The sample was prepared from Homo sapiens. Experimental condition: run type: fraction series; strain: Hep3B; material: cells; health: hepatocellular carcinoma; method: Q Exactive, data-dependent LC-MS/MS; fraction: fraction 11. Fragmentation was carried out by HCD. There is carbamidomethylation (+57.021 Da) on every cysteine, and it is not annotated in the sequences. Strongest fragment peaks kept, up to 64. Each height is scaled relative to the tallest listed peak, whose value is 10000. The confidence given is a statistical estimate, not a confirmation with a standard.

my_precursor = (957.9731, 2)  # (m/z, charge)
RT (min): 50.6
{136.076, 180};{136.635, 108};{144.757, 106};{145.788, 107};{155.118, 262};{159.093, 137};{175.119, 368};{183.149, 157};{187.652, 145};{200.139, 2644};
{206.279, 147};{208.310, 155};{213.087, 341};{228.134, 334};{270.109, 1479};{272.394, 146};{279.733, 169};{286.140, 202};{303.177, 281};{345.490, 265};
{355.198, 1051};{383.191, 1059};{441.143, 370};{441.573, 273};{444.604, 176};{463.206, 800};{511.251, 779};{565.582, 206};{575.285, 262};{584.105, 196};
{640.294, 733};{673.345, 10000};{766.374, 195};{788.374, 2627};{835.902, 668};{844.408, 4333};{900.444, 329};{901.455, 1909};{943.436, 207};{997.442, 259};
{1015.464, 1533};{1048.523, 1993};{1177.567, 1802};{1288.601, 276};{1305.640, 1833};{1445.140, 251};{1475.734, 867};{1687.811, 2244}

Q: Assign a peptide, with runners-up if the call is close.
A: NIPN(+0.98)GLQEFLDPLCQR [0.99]

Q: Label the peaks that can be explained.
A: y1 (175.119), a2 (200.139), int. PN(+0.98) (213.087), b2 (228.134), int. PN(+0.98)G (270.109), int. N(+0.98)GL (286.140), y2 (303.177), int. IPN(+0.98)G (383.191), y3 (463.206), int. PN(+0.98)GLQ (511.251), int. PN(+0.98)GLQE (640.294), y5 (673.345), y6 (788.374), y14-NH3++ (835.902), y14++ (844.408), y7 (901.455), y8 (1048.523), y9 (1177.567), y10-NH3 (1288.601), y12 (1475.734), y14 (1687.811)

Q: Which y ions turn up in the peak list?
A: y1, y2, y3, y5, y6, y7, y8, y9, y12 and y14.

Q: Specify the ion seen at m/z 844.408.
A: That peak, m/z 844.408, is y14++: the last 14 residues (PNGLQEFLDPLCQR), charge 2+.